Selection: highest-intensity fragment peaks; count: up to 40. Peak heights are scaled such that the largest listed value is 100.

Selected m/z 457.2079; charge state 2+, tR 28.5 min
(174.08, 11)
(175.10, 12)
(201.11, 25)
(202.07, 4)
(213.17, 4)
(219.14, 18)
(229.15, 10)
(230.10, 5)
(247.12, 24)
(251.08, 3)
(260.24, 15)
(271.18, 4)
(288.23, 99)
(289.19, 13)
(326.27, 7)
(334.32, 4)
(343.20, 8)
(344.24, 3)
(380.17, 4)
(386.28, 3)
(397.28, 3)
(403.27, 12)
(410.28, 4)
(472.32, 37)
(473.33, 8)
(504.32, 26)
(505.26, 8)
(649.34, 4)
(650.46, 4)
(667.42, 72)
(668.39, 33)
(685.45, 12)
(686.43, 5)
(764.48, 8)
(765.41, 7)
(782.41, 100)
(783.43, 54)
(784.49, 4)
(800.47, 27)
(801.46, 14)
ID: MDYTDIR [almost certain, 99%]
Modified residues: none
Calculated monoisotopic mass: 912.4011 Da
Error: +0.1 ppm
Intensity explained: 69%
Bond coverage: 6 of 6
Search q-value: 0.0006
Ions assigned: 782.41 -> y(6), 288.23 -> y(2), 667.42 -> y(5), 783.43 -> y(6) M+1, 668.39 -> y(5) M+1, 504.32 -> y(4), 247.12 -> b(2), 219.14 -> a(2), 175.10 -> y(1), 403.27 -> y(3), 229.15 -> b(2)-H2O, 764.48 -> y(6)-H2O, 505.26 -> y(4) M+1, 271.18 -> y(2)-NH3, 334.32 -> y(5)++, 649.34 -> y(5)-H2O, 410.28 -> b(3), 386.28 -> y(3)-NH3

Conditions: Pooled cell aggregates bead-beaten, 30 kDa filter washed, FASP with DTT/iodoacetamide and trypsin; nanoLC C18 30 min gradient, Orbitrap Fusion Lumos positive ESI data-dependent acquisition, label-free. Sample conditions: organism: enrichment culture (Acetobacterium wieringae and Comamonas sp.); material: cells; medium: H2/bicarbonate minimal medium; treatment: isoprene; time: 10 days. The digest was prepared with trypsin. Recorded with HCD fragmentation (instrument: Orbitrap Fusion Lumos). Expect fragment mass errors of up to 0.5 m/z.